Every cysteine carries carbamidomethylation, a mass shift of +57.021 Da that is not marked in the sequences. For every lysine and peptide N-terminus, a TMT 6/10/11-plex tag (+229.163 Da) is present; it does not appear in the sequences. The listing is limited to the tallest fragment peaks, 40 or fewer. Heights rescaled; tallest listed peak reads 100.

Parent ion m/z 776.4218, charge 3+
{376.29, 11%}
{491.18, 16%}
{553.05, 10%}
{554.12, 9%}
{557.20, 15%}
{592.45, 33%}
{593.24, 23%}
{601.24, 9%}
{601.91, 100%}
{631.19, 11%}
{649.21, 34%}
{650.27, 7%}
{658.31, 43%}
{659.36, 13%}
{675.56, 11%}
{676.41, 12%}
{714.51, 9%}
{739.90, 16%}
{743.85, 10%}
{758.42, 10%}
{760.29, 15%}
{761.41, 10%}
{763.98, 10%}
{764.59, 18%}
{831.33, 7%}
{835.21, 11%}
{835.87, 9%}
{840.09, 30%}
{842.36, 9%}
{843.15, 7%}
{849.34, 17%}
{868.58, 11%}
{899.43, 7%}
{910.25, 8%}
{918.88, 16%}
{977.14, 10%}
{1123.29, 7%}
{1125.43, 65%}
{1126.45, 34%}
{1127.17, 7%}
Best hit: TLLTPSGPEPGAQAEGTDK (99%)
Mods: only the fixed ones; Formula: C95[13C]8H169N23[15N]2O35; Mass error: +0.6 ppm; Intensity explained: 75%; From protein: Adenylate cyclase type 8 (Adcy8, P97490); Organism: Mus musculus; Precursor neutral mass: 2326.244 Da
Peaks accounted for:
y1: 376.29
y2: 491.18
y3: 592.45
y4: 649.21
y6: 849.34
y9^2+: 553.05
y10^2+: 601.91
y13^2+: 743.85
y15^2+: 835.21
b3: 557.20
b4: 658.31
b6: 842.36
b7: 899.43
b9: 1125.43
b13^2+: 739.90
b15^2+: 840.09
b16^2+: 868.58
b17^2+: 918.88
y5-H2O: 760.29
y4-H2O or b11-H2O^2+: 631.19
y4 isotope: 650.27
b4 isotope: 659.36
b9 isotope: 1126.45

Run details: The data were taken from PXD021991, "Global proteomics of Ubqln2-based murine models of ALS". The study covers Homo sapiens and Mus musculus. The sample: material: hippocampus; tmt channels: Ubqln2 knockout and wild type littermates mixed; method: TMT10-plex SPS-MS3, Orbitrap Fusion; fraction: 5. Digest: trypsin. The spectra were recorded with CID fragmentation. Fragment m/z values are accurate only to about 0.5.